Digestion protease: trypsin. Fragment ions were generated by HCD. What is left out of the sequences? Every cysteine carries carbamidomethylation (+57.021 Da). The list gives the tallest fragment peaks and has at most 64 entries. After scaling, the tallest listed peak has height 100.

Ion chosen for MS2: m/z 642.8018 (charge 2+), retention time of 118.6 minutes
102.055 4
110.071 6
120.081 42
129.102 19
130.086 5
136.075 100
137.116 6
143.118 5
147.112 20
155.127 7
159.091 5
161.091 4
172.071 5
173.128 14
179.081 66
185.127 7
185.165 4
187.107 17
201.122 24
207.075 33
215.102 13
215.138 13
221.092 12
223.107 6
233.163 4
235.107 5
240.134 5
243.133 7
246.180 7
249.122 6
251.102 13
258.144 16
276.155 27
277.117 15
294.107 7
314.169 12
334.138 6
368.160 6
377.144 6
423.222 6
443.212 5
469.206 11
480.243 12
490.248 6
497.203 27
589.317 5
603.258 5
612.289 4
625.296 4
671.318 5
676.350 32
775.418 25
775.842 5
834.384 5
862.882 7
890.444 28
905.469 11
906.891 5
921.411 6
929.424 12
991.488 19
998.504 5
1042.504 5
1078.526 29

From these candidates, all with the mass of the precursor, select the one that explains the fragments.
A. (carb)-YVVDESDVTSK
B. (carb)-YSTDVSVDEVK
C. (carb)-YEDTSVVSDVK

Choose B, (carb)-YSTDVSVDEVK.

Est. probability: 99%
Peak labels: 147.112 (y1 +K), 246.180 (y2 +V), 490.248 (y4 +DE), 589.317 (y5 +V), 676.350 (y6 +S), 775.418 (y7 +V), 890.444 (y8 +D), 991.488 (y9 +T), 1078.526 (y10 +S), 207.075 (b1 +(carb)-Y), 294.107 (b2 +S), 129.102 (y1-H2O), 130.086 (y1-NH3), 377.144 (b3-H2O), 179.081 (a1), 187.107 (internal VS), 215.102 (internal DV), 443.212 (internal VDEV), 102.055 (E immonium), 136.075 (Y immonium)